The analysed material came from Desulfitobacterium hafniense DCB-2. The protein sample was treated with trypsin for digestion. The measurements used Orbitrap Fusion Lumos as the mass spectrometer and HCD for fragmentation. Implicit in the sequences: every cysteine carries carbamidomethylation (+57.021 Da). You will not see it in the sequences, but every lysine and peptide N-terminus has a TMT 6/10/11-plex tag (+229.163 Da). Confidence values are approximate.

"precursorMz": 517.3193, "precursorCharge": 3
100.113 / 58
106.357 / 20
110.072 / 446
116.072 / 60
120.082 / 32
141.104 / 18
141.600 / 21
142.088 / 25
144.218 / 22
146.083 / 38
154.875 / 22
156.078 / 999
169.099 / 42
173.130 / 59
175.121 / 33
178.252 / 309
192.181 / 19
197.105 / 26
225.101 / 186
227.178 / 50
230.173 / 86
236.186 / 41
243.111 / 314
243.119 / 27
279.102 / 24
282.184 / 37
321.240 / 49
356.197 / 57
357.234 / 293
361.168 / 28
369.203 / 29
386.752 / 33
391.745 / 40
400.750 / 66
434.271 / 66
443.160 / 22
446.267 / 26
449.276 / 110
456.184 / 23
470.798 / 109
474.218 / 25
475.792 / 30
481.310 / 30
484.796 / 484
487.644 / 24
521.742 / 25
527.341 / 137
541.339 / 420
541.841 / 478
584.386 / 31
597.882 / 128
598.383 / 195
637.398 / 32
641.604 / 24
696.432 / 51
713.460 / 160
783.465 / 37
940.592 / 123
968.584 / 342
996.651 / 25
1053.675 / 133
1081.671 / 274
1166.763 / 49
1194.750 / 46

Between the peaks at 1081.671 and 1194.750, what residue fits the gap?
That is a gap of 113.079, so it matches leucine or isoleucine (L/I) (residue mass 113.084).

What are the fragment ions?
y1 +H at 156.078, y2 +S at 243.111, y3 +L at 356.197, b4 at 713.460, b4^2 at 357.234, b5^2 +S at 400.750, b6^2 +P at 449.276, b7 +A at 968.584, b7^2 at 484.796, b8 +I at 1081.671, b8^2 at 541.339, b9 +I at 1194.750, b9^2 at 597.882, y2-H2O at 225.101, b4-NH3 at 696.432, b5-NH3 at 783.465, b5-H2O^2 at 391.745, b7-H2O^2 at 475.792, a7 at 940.592, a8 at 1053.675, a9 at 1166.763, internal PA-CO at 141.104, internal PA at 169.099, internal II at 227.178, internal PAI at 282.184, Imm-H at 110.072, tag ion at 230.173, b8^2 M+1 at 541.841

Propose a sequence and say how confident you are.
RLVDSPAIILSH (0.99)

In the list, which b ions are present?
b4, b5, b6, b7, b8 and b9.

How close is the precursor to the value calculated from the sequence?
Calculated m/z 517.3136 implies an error of +11.0 ppm.

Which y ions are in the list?
y1, y2 and y3.

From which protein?
Chaperone protein HtpG (htpG, Q24VT7), residues 518 to 529.